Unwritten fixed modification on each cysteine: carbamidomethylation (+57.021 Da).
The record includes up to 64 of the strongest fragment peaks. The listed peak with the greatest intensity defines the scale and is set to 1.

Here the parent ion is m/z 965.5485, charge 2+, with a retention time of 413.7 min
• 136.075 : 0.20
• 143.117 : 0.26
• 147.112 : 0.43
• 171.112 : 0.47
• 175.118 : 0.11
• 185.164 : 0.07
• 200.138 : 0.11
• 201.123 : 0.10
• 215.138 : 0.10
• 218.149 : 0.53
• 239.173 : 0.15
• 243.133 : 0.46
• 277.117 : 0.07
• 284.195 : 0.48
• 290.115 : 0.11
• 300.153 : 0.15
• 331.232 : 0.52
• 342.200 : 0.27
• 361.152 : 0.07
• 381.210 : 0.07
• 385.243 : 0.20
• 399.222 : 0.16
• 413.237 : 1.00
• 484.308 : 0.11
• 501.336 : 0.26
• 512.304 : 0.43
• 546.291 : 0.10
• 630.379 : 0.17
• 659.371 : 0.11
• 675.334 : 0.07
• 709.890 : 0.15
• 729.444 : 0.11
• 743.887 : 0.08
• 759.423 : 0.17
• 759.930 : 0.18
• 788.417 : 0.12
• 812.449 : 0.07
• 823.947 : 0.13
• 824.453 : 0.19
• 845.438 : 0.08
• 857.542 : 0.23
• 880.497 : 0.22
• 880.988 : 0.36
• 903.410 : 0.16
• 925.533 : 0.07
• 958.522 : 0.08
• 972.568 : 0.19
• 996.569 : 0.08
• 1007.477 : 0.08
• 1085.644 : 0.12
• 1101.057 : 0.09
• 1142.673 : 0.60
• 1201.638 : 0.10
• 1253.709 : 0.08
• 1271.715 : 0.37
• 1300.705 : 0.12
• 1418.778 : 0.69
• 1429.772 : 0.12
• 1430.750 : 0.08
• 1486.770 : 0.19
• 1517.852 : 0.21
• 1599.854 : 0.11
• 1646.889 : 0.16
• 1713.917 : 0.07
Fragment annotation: y1+ +K at 147.112 | y2+ +A at 218.149 | y3+ +L at 331.232 | y5+ +GI at 501.336 | y6+ +E at 630.379 | y7+ +V at 729.444 | y8+ +K at 857.542 | y9+ +D at 972.568 | y10+ +L at 1085.644 | y11+ +G at 1142.673 | y12+ +E at 1271.715 | y13+ +F at 1418.778 | y13++ at 709.890 | y14+ +V at 1517.852 | y14++ at 759.423 | y15+ +E at 1646.889 | y15++ at 823.947 | y16++ +I at 880.497 | b2+ +AV at 171.112 | b3+ +I at 284.195 | b4+ +E at 413.237 | b5+ +V at 512.304 | b6+ +F at 659.371 | b7+ +E at 788.417 | b8+ +G at 845.438 | b9+ +L at 958.522 | b11+ +DK at 1201.638 | b12+ +V at 1300.705 | b14+ +EG at 1486.770 | b14++ at 743.887 | b15+ +I at 1599.854 | y2-H2O+ at 200.138 | y2-NH3+ at 201.123 | y5-NH3+ at 484.308 | y12-H2O+ at 1253.709 | a2+ at 143.117 | a4+ at 385.243 | internal-IE-CO at 215.138 | internal-IE at 243.133 | internal-FE at 277.117 | internal-EGL at 300.153 | internal-VIE at 342.200 | internal-VEGI at 399.222 | y14++ isotope at 759.930 | y15++ isotope at 824.453
Potential peptides:
* AVIEVFEGLDKVEGILAK 0.99
Molecular formula: C89H148N20O27 | Calculated monoisotopic mass: 1929.0823 Da | Precursor mass error: +0.1 ppm | Cleavages seen: 16 of 17 | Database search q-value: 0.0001 | Source protein: GST C-terminal domain-containing protein (TRIADDRAFT_24899, B3RX23) | Precursor neutral mass: 1929.082 Da | Order not shown by the fragments: A1-V2

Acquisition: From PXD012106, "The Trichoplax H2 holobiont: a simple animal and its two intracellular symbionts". The sample comes from Trichoplax sp. H2. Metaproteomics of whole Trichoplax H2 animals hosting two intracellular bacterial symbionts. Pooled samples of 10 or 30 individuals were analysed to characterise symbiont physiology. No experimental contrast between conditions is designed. Conditions of this sample: material: whole animals. The digest was prepared with trypsin. Peptides were fragmented with HCD and the spectra were recorded on Q Exactive.